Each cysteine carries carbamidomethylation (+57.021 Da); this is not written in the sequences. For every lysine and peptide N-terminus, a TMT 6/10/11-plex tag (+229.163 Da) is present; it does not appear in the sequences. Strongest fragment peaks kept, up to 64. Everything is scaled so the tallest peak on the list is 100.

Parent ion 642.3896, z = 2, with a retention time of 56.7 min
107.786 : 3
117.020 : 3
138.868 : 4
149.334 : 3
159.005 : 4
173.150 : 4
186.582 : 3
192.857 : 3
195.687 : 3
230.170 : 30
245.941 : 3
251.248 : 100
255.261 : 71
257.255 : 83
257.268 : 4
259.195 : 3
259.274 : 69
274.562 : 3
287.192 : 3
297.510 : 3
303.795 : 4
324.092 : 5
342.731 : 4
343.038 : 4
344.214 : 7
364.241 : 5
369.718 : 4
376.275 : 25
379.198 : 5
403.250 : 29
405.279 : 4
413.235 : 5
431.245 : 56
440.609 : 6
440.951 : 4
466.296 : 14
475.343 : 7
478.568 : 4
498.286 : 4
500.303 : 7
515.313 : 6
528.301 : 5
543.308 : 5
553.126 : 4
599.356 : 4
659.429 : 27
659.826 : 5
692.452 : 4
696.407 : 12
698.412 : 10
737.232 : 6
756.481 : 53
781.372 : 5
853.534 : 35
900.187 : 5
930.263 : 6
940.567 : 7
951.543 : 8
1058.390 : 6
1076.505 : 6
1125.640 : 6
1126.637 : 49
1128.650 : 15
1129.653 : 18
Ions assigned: 376.275 y1 +K | 475.343 y2 +V | 659.429 y4 +PS | 756.481 y5 +P | 853.534 y6 +P | 940.567 y7 +S | 287.192 b1 +G | 344.214 b2 +G | 431.245 b3 +S | 528.301 b4 +P | 413.235 b3-H2O | 259.195 a1 | 403.250 a3 | 500.303 a4 | 379.198 int SPPP | 230.170 intact tag
Candidates, best first:
1. GGSPPPSVK - 99%
Explained intensity: 33% | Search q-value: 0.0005 | Taxon: Mytilus galloprovincialis | Residues the ladder does not order: P6-S7

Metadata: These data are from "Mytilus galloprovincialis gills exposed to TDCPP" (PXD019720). Biological source: Mytilus galloprovincialis. The protease used was trypsin. Spectra were acquired on LTQ Orbitrap Elite.